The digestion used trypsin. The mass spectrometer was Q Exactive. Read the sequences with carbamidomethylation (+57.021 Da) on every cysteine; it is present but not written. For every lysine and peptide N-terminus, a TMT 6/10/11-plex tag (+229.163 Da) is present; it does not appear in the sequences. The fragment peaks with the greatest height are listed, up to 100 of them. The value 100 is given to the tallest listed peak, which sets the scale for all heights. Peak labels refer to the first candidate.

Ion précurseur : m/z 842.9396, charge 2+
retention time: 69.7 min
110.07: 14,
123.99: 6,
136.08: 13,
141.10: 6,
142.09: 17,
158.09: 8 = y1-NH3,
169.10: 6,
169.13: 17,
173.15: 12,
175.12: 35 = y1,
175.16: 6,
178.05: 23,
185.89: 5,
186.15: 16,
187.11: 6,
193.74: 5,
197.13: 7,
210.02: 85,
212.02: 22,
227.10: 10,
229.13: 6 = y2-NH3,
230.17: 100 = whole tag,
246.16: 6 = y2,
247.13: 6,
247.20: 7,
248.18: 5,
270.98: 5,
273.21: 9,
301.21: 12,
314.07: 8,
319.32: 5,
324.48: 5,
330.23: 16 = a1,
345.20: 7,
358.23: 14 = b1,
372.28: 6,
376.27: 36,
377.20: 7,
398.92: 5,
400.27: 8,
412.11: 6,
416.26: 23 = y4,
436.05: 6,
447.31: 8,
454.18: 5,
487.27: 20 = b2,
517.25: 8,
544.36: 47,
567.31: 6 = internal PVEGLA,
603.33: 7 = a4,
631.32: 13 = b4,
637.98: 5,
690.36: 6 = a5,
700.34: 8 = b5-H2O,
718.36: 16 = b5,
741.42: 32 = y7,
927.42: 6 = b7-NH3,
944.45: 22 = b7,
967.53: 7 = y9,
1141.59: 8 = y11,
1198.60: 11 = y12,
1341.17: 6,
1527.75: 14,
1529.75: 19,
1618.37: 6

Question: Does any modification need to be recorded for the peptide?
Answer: No reportable modification.

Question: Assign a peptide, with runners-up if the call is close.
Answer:
- QEGSSPEPVEGLAR (confidence 0.99)

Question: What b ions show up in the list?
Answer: b1, b2, b4, b5 and b7.

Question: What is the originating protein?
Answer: Bcl-2-binding component 3, isoforms 1/2 (BBC3, Q9BXH1), residues 6 to 19.

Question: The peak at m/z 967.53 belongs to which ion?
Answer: Peak at m/z 967.53, assigned y9: the last 9 residues (PEPVEGLAR), charge 1+.

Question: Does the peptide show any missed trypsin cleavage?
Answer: None.